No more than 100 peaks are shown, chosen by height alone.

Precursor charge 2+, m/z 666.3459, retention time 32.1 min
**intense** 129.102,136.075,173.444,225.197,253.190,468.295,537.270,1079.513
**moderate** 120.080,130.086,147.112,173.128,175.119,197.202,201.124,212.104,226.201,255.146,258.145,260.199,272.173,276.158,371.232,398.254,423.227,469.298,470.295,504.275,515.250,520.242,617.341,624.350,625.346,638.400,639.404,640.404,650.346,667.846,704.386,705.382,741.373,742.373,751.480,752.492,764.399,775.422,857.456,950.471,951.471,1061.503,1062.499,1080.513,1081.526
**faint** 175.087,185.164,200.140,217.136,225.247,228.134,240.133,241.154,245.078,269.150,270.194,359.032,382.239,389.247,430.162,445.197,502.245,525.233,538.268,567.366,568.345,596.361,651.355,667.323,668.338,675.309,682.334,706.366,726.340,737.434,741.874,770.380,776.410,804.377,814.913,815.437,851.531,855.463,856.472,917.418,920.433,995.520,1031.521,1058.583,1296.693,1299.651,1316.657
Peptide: [+26.0157]-LLEGENINFEK
Probability correct: 85%
Monoisotopic mass: 1330.6769 Da | Mass error: +0.3 ppm | Intensity explained: 44% | Cleavages seen: 8 of 10 | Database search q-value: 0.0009 | From protein: DNA polymerase III, beta subunit (dnaN, D5RAM5) | Position in protein: 80-90 | Organism: Fusobacterium nucleatum | Precursor neutral mass: 1330.677 Da | Residues the ladder does not order: L1-L2, G4-E5
Identified fragments:
147.112 y1
276.158 y2
423.227 y3
537.270 y4
650.346 y5
764.399 y6
950.471 y8
1079.513 y9
253.190 b2
382.239 b3
682.334 b6
129.102 y1-H2O
130.086 y1-NH3
258.145 y2-H2O
520.242 y4-NH3
1061.503 y9-H2O
225.197 a2
430.162 internal-EGEN
120.080 imm. F
226.201 a2 iso1
538.268 y4 iso1
651.355 y5 iso1
951.471 y8 iso1
1062.499 y9-H2O iso1
1080.513 y9 iso1
1081.526 y9 iso2

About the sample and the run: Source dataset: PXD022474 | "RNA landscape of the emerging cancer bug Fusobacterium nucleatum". Sample from Fusobacterium nucleatum subsp. nucleatum ATCC 23726. The study maps the RNA landscape of Fusobacterium nucleatum and tests the regulatory sRNA FoxI by proteomics. Total protein or outer membrane fractions were analysed from bacteria carrying an empty vector, a FoxI overexpression plasmid, or a plasmid expressing the mutant FoxI-3C, with a gel region of interest analysed. Conditions of this sample: strain: ATCC 23726. Proteins were digested with trypsin. Instrument: Orbitrap Fusion (fragmentation by HCD).